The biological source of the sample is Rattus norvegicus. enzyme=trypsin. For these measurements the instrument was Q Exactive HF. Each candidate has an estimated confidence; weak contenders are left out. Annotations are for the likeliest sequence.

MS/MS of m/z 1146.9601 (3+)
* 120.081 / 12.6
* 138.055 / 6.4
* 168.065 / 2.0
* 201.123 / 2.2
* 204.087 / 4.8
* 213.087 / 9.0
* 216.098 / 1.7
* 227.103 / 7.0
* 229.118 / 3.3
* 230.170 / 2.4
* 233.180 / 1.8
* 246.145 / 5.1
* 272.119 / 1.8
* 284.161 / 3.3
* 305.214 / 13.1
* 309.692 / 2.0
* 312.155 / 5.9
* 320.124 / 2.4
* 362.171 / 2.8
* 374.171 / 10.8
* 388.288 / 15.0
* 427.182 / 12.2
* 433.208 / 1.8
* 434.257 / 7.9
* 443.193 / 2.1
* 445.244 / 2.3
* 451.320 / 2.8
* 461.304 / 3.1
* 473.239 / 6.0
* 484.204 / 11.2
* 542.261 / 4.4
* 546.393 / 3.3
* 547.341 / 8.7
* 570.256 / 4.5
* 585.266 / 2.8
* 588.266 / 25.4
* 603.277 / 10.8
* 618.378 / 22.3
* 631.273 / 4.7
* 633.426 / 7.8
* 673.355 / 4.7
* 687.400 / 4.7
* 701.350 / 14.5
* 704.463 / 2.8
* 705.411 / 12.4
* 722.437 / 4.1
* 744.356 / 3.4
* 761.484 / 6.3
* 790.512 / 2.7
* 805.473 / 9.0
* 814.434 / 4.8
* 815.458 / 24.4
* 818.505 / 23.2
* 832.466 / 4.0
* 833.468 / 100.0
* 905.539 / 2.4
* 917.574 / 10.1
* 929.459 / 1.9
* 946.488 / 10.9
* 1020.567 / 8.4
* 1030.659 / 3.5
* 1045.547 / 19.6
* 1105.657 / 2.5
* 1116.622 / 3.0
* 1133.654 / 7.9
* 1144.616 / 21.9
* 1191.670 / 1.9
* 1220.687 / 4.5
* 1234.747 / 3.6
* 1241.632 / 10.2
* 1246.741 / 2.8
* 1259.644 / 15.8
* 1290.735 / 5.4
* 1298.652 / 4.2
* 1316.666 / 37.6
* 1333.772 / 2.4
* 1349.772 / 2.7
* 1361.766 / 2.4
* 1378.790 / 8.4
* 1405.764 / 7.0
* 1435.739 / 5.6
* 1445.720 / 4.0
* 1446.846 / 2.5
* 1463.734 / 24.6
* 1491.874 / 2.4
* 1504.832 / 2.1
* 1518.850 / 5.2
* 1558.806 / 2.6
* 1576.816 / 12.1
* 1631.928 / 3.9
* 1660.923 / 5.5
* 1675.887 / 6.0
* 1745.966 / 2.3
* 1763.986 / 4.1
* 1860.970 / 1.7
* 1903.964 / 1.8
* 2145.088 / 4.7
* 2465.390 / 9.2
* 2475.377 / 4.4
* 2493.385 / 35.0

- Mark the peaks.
  246.145 y2 +IN, 946.488 y8, 1378.790 y9 +K[TMTpro], 1491.874 y10 +L, 1763.986 y14, 434.257 b1 +[TMTpro]-E, 547.341 b2 +L, 618.378 b3 +A, 705.411 b4 +S, 833.468 b5 +Q, 1045.547 b7 +PD, 1144.616 b8 +V, 1259.644 b9 +D, 1316.666 b10 +G, 1463.734 b11 +F, 1576.816 b12 +L, 1675.887 b13 +V, 1860.970 b16 +GGA, 2493.385 b19 +SLK[TMTpro], 229.118 y2-NH3, 929.459 y8-NH3, 1361.766 y9-NH3, 1631.928 y12-H2O, 1745.966 y14-H2O, 687.400 b4-H2O, 815.458 b5-H2O, 1241.632 b9-H2O, 1298.652 b10-H2O, 1445.720 b11-H2O, 1558.806 b12-H2O, 2475.377 b19-H2O, 805.473 a5, 1116.622 a8, 1435.739 a11, 2465.390 a19, 201.123 int(SL), 213.087 int(PD), 216.098 int(SQ), 227.103 int(PE), 312.155 int(PDV), 320.124 int(DGF), 362.171 int(FVD), 374.171 int(PEF), 427.182 int(PDVD), 433.208 int(DGFL), 473.239 int(PEFV), 484.204 int(PDVDG), 546.393 int(LK[TMTpro]), 588.266 int(PEFVD), 631.273 int(PDVDGF), 633.426 int(SLK[TMTpro]), 701.350 int(PEFVDI), 704.463 int(ASLK[TMTpro]), 120.081 immonium F, 305.214 intact tag

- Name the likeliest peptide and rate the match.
  * [TMTpro]-ELASQPDVDGFLVGGASLK[TMTpro]PEFVDIIN (0.99)